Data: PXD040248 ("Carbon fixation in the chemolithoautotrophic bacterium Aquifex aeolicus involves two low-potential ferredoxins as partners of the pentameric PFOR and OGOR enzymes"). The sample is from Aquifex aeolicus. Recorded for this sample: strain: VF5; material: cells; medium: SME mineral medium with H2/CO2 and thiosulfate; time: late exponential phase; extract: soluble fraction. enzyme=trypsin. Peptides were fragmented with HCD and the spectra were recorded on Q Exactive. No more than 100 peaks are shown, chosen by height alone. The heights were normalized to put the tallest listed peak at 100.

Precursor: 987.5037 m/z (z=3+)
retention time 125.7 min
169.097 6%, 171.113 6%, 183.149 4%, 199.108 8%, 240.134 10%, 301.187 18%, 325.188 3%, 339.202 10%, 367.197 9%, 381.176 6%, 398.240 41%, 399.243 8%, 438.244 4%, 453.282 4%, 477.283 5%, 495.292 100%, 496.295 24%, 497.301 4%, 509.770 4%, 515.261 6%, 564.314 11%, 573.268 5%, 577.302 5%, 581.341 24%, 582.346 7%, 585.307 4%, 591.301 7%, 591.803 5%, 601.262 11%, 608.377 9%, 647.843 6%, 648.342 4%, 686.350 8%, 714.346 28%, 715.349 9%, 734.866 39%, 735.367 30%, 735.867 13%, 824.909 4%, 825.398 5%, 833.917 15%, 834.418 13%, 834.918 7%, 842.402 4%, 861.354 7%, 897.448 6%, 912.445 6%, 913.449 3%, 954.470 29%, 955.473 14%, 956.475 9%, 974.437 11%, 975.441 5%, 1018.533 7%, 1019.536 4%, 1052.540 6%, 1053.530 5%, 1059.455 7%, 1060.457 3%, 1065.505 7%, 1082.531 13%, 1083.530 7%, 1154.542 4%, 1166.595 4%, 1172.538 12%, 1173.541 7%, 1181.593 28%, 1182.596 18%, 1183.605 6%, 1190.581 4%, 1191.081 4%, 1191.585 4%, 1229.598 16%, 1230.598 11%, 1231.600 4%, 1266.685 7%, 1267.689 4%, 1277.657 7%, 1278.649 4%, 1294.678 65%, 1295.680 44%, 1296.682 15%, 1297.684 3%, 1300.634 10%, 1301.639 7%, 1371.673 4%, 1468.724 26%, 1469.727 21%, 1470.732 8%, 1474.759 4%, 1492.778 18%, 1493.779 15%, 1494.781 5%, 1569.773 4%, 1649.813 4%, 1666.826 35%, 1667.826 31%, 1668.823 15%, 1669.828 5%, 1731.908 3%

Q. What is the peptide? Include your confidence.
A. KNPIQPGPEGYIPTPAAFQGC(pam)DLPPPGK
Estimated confidence: 0.90
Competing matches: none found

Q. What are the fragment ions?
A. 169.097 [internal-PA], 171.113 [internal-PT-CO], 199.108 [internal-PT], 240.134 [internal-PAA], 301.187 [y3+], 325.188 [internal-NPI], 339.202 [internal-PIQ], 367.197 [internal-PTPA], 381.176 [internal-PGPE], 398.240 [y4+], 399.243 [y4+ iso1], 453.282 [b4+], 495.292 [y5+], 496.295 [y5+ iso1], 497.301 [y5+ iso2], 509.770 [b10++], 515.261 [internal-PAAFQ], 564.314 [b5-NH3+], 581.341 [b5+], 582.346 [b5+ iso1], 585.307 [internal-PTPAAF], 591.301 [b11++], 591.803 [b11++ iso1], 601.262 [internal-PGPEGY], 608.377 [y6+], 647.843 [b12++], 648.342 [b12++ iso1], 734.866 [y14++], 735.367 [y14++ iso1], 735.867 [y14++ iso2], 824.909 [y16-H2O++], 825.398 [y16-NH3++], 833.917 [y16++], 834.418 [y16++ iso1], 834.918 [y16++ iso2], 897.448 [y8+], 954.470 [y9+], 955.473 [y9+ iso1], 956.475 [y9+ iso2], 1018.533 [b10+], 1019.536 [b10+ iso1], 1065.505 [y10-NH3+], 1082.531 [y10+], 1083.530 [y10+ iso1], 1181.593 [b11+], 1182.596 [b11+ iso1], 1183.605 [b11+ iso2], 1190.581 [y23++], 1191.081 [y23++ iso1], 1191.585 [y23++ iso2], 1229.598 [y11+], 1230.598 [y11+ iso1], 1231.600 [y11+ iso2], 1266.685 [a12+], 1267.689 [a12+ iso1], 1277.657 [b12-NH3+], 1294.678 [b12+], 1295.680 [b12+ iso1], 1296.682 [b12+ iso2], 1297.684 [b12+ iso3], 1300.634 [y12+], 1301.639 [y12+ iso1], 1371.673 [y13+], 1468.724 [y14+], 1469.727 [y14+ iso1], 1470.732 [y14+ iso2], 1474.759 [b14-H2O+], 1492.778 [b14+], 1493.779 [b14+ iso1], 1494.781 [b14+ iso2], 1569.773 [y15+], 1649.813 [y16-NH3+], 1666.826 [y16+], 1667.826 [y16+ iso1], 1668.823 [y16+ iso2], 1669.828 [y16+ iso3], 1731.908 [b17+]

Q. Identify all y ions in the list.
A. y3, y4, y5, y6, y8, y9, y10, y11, y12, y13, y14, y15, y16 and y23.